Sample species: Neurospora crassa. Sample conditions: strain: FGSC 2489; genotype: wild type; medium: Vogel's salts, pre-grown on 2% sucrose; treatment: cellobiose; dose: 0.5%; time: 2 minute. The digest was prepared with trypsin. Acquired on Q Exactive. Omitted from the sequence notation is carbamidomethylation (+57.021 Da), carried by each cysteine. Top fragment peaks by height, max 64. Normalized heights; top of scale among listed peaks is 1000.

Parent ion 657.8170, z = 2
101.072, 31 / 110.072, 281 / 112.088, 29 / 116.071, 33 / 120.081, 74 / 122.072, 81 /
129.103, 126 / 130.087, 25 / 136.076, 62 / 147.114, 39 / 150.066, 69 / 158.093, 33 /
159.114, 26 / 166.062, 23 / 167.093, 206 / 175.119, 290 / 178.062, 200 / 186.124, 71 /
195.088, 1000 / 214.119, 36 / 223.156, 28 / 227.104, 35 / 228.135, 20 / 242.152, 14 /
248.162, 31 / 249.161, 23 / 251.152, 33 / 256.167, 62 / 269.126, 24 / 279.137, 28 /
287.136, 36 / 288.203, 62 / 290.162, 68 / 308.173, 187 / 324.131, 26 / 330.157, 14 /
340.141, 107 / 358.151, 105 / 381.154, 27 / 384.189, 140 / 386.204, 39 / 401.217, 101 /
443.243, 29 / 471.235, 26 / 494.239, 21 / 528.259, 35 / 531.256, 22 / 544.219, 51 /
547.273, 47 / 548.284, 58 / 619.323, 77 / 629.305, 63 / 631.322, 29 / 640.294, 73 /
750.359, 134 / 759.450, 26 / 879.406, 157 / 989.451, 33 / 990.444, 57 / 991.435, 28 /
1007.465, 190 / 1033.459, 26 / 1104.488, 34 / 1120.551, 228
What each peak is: y1 175.119, y3 401.217, y4 548.284, y5 619.323, y6 750.359, y7 879.406, y8 1007.465, y9 1120.551, y10^2+ 629.305, b2 195.088, b3 308.173, y1-NH3 158.093, y2-NH3 287.136, y3-NH3 384.189, y4-NH3 531.256, y8-H2O 989.451, y8-NH3 990.444, b3-H2O 290.162, a2 167.093, int. HL-CO 223.156, int. PE 227.104, int. LQ 242.152, int. HL 251.152, Imm-Q 101.072, Imm-H 110.072, Imm-R-NH3 112.088, Imm-F 120.081
Likeliest peptide: GHLQEMAFPER (0.99)
Intensity explained: 67% | Bonds covered: 9 of 10 | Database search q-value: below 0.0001 | Protein: RNA binding protein (NCU02765, Q7SE29) | Residues: 90-100